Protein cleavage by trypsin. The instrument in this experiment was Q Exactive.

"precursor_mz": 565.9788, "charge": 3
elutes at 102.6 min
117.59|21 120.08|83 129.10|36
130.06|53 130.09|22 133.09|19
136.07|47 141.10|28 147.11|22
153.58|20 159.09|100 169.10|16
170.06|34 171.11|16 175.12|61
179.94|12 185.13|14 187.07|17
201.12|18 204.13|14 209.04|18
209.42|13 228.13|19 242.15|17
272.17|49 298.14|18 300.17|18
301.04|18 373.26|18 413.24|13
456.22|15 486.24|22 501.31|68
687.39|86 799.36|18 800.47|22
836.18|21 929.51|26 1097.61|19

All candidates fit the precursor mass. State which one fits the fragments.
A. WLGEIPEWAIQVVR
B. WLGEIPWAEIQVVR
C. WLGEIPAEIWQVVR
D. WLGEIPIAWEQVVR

(C)

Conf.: confident, 99%
Peak labels: 141.10 is PA-CO internal | 159.09 is imm W | 169.10 is PA internal | 171.11 is LG internal | 175.12 is y(1) | 187.07 is GE internal | 228.13 is QV internal | 272.17 is a(2) | 298.14 is PAE internal | 300.17 is b(2) | 373.26 is y(3) | 413.24 is LGEI internal | 486.24 is b(4) | 501.31 is y(4) | 687.39 is y(5) | 800.47 is y(6) | 929.51 is y(7) | 1097.61 is y(9)